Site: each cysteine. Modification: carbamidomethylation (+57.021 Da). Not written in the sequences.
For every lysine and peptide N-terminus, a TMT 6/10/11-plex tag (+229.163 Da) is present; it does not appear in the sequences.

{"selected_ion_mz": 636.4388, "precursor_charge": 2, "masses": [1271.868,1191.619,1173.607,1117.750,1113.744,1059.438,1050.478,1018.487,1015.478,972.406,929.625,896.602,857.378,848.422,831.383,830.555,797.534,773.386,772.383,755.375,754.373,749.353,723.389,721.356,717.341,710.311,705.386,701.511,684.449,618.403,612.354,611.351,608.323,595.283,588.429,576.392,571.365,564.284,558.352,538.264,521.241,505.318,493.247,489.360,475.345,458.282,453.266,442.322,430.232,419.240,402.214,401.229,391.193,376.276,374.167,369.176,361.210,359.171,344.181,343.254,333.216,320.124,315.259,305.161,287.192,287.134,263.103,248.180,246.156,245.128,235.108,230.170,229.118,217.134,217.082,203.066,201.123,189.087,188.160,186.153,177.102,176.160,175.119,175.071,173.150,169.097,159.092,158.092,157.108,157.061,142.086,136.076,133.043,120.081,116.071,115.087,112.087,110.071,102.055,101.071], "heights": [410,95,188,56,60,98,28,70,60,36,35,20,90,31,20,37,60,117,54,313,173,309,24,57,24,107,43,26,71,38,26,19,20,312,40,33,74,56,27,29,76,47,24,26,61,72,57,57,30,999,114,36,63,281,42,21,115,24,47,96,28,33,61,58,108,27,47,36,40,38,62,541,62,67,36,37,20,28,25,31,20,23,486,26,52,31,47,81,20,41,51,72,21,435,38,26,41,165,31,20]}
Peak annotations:
m/z 376.276: y1 +K
m/z 475.345: y2 +V
m/z 588.429: y3 +L
m/z 701.511: y4 +L
m/z 929.625: y6 +LD
m/z 343.254: b1 +L
m/z 571.365: b3 +LD
m/z 684.449: b4 +L
m/z 797.534: b5 +L
m/z 896.602: b6 +V
m/z 315.259: a1
m/z 1271.868: prec
m/z 230.170: whole tag
Candidates:
- LLDLLVK [0.90]
Mods: only the fixed ones; Error: +0.0 ppm; Bond coverage: 5 of 6; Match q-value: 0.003; Precursor neutral mass: 1270.863 Da

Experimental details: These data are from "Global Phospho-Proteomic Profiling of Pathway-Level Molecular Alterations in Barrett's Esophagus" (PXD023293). The origin of the sample is Homo sapiens. Conditions of this sample: material: esophageal biopsy; multiplexed: Barrett's esophagus, paired adjacent normal and non-Barrett's control biopsies. The peptides result from digestion with trypsin. Which instrument? Q Exactive HF-X. Note that fragments of known charge are reported as if singly charged.